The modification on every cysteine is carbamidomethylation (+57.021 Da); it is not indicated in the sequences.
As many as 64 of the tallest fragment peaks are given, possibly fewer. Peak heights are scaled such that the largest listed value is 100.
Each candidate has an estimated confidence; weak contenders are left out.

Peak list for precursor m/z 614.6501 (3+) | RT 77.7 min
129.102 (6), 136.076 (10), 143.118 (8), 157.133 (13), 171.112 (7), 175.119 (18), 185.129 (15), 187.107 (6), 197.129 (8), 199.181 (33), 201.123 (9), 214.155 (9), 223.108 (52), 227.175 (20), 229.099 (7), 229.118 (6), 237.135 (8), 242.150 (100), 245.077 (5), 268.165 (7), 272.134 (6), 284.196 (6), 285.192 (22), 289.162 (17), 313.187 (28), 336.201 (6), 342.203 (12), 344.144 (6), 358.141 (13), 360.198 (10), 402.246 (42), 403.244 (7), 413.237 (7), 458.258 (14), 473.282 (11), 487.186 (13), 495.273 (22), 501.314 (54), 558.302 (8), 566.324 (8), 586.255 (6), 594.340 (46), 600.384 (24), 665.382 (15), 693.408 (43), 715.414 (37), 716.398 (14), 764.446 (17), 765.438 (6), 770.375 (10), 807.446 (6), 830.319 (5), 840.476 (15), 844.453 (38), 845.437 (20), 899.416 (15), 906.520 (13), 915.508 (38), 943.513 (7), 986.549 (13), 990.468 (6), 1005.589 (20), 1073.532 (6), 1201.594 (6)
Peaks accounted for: 175.119 -> y1 | 199.181 -> a2 | 227.175 -> b2 | 272.134 -> y2-NH3 | 289.162 -> y2 | 342.203 -> b3 | 344.144 -> internal-VED | 358.141 -> internal-PME | 402.246 -> y3 | 413.237 -> b4 | 487.186 -> internal-PMEE | 501.314 -> y4 | 586.255 -> internal-PMEEV | 600.384 -> y5 | 715.414 -> y6 | 770.375 -> b7 | 844.453 -> y7 | 899.416 -> b8 | 943.513 -> y8
Best candidate: LLDAPMEEVEDVVLNR [99%]
Modifications: none; Chemical formula: C79H132N20O28S; Monoisotopic mass: 1840.9241 Da; Backbone bonds with an ion: 12 of 15; Taxon: Psylliodes chrysocephalus

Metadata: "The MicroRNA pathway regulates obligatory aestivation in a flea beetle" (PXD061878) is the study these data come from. Material from Psylliodes chrysocephalus was analysed. Experimental condition: material: whole body, adult females (pool of 4). The proteins had been digested by trypsin. Measured on Q Exactive (HCD).